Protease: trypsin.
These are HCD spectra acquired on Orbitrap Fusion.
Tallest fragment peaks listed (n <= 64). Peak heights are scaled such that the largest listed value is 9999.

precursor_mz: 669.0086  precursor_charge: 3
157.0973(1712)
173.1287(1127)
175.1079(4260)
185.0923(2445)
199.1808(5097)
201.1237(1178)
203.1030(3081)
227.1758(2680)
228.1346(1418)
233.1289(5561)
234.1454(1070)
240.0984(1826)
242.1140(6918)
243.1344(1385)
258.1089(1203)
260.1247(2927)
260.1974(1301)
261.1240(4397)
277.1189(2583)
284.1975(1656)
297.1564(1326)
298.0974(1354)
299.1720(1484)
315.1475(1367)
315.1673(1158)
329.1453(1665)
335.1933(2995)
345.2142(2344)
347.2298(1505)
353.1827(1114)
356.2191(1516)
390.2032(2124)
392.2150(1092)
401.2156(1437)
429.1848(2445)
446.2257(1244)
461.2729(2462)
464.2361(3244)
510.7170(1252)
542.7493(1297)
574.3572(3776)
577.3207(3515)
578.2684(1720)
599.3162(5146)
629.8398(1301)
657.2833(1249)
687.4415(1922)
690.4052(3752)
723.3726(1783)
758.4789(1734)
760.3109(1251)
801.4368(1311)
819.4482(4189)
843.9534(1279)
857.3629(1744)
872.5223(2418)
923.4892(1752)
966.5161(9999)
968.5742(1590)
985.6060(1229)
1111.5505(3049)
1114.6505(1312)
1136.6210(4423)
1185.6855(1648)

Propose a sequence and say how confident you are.
YPYVC[+57.0215]HAELNAILNSIK (probable)

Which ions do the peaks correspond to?
a2 233.1289, y2 260.1974, b2 261.1240, int(LNS-H2O) 297.1564, int(LNA) 299.1720, int(LNS) 315.1673, y3 347.2298, y4 461.2729, b8^2+ 510.7170, y5 574.3572, int(PYVC[+57.0215]H) 657.2833, y6 687.4415, y7 758.4789, y8 872.5223, y9-NH3 968.5742, y9 985.6060, y10 1114.6505, y11 1185.6855
Apparently also in the isolation window: TTGIFELLETSK (2+), giving b2 203.1030, y2 234.1454, b3 260.1247, y3 335.1933, y4 464.2361, y5 577.3207, y6 690.4052, y7 819.4482, y8 966.5161, y10 1136.6210